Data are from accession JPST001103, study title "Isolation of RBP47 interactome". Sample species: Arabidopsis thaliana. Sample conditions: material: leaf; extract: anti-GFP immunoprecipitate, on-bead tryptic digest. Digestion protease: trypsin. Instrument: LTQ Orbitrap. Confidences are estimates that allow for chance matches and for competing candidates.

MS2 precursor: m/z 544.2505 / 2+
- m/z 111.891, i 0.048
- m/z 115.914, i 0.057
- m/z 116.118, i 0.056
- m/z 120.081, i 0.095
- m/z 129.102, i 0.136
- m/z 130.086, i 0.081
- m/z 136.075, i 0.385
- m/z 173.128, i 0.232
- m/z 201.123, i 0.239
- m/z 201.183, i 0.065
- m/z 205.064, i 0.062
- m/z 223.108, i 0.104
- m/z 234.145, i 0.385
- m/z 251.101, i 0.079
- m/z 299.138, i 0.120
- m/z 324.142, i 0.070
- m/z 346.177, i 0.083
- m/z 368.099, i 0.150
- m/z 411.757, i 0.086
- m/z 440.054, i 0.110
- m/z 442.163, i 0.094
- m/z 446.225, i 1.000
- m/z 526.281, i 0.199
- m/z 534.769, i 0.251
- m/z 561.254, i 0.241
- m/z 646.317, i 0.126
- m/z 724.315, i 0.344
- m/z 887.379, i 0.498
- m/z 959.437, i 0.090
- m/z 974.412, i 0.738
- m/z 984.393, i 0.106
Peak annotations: 234.145 = y2 +SK | 446.225 = y4 +PD | 561.254 = y5 +D | 724.315 = y6 +Y | 887.379 = y7 +Y | 974.412 = y8 +S | 201.123 = b2 +IS | 129.102 = y1-H2O | 130.086 = y1-NH3 | 346.177 = b3-H2O | 173.128 = a2 | 223.108 = SY-CO internal | 251.101 = SY internal | 442.163 = YYD internal | 136.075 = imm Y
Plausible peptides: {"ISYYDPDSK": 0.99}
Precursor mass error: -0.5 ppm
Observed mass: 1086.486 Da
Residues the ladder does not order: P6-D7, S8-K9